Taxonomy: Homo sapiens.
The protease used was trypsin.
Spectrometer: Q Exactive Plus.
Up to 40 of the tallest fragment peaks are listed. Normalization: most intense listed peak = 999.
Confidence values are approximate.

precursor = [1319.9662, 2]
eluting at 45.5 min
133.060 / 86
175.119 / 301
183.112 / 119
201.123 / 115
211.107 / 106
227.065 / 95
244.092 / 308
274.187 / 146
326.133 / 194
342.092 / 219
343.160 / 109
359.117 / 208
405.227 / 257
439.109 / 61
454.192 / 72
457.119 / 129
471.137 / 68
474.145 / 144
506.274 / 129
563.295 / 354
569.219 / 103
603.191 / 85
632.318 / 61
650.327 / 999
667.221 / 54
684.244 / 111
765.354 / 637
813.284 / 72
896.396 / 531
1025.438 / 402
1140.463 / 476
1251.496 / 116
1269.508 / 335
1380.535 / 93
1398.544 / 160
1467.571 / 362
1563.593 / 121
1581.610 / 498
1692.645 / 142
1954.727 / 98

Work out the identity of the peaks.
175.119 [y1 +R], 274.187 [y2 +V], 405.227 [y3 +M], 506.274 [y4 +T], 563.295 [y5 +G], 650.327 [y6 +S], 765.354 [y7 +D], 896.396 [y8 +M], 1025.438 [y9 +E], 1140.463 [y10 +D], 1269.508 [y11 +E], 1398.544 [y12 +E], 632.318 [y6-18], 1251.496 [y11-18], 1380.535 [y12-18], 1467.571 [y13-98], 1581.610 [y14-98], 1954.727 [y17-98], 211.107 [b2-18], 326.133 [b3-18], 454.192 [b4-18], 569.219 [b5-18], 684.244 [b6-18], 813.284 [b7-18], 201.123 [a2], 244.092 [DQ internal], 343.160 [VDQ internal], 359.117 [DQD internal], 474.145 [DQDD internal]

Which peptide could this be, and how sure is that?
* EVDQDDEENS[Phospho]EEDEMDSGTMVR 99%

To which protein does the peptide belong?
Serine/threonine-protein kinase 4 (STK4, Q13043), residues 311 to 332.